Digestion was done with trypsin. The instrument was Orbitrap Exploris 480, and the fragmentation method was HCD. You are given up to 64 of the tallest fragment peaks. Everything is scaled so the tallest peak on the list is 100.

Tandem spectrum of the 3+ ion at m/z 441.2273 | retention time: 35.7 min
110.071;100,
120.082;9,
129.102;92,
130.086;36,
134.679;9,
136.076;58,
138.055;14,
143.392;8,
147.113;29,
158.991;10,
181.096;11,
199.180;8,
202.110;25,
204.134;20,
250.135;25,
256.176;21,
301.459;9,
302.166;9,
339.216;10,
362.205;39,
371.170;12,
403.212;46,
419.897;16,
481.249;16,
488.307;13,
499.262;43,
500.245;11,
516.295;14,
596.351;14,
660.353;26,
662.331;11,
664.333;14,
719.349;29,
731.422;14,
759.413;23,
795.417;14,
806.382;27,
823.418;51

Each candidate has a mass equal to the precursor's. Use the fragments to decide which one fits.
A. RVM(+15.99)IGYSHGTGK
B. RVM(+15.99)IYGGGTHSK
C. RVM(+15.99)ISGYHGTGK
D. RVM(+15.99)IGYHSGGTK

It is C, RVM(+15.99)ISGYHGTGK.

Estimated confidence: 99%
Assigned peaks:
110.07 → imm(H)
129.10 → y1-H2O
136.08 → imm(Y)
823.42 → b7
403.21 → b3
499.26 → y5
362.21 → y4
130.09 → y1-NH3
147.11 → y1
719.35 → y7
806.38 → y8
660.35 → b6
250.14 → y5^2+
202.11 → b3^2+
759.41 → b7-CH4SO
256.18 → b2
204.13 → y2
419.90 → parent-CH4SO^3+
481.25 → y5-H2O
596.35 → b6-CH4SO
516.30 → b4
795.42 → a7
500.25 → b9-H2O^2+
662.33 → y6
339.22 → b3-CH4SO
302.17 → b5^2+